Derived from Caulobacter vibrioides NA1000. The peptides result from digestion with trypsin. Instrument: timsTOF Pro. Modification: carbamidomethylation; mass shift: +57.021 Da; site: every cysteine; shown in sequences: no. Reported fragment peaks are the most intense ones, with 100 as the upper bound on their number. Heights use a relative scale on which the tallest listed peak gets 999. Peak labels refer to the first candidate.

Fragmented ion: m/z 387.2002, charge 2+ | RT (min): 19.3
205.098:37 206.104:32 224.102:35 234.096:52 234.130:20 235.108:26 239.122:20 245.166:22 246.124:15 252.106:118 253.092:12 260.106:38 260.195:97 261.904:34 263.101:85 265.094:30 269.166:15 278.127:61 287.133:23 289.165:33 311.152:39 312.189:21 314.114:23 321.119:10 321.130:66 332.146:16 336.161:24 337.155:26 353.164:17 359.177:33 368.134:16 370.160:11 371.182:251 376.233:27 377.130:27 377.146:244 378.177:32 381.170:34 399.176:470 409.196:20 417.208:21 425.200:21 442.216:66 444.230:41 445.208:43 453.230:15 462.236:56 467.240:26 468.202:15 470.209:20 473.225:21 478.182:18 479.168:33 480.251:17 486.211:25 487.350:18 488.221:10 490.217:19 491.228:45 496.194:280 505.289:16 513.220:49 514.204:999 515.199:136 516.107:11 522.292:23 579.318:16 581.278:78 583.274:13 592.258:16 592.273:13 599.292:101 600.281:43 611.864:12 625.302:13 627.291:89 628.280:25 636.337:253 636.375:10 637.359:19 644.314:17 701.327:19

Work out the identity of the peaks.
260.195 (y2 +LK), 522.292 (y4 +FD), 579.318 (y5 +G), 636.337 (y6 +G), 252.106 (b3 +HGG), 399.176 (b4 +F), 514.204 (b5 +D), 627.291 (b6 +L), 234.096 (b3-H2O), 381.170 (b4-H2O), 496.194 (b5-H2O), 371.182 (a4), 486.211 (a5), 599.292 (a6), 205.098 (int. GF), 235.108 (int. FD-CO), 263.101 (int. FD), 377.146 (int. GGFD)

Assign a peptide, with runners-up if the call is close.
1. HGGFDLK, very strong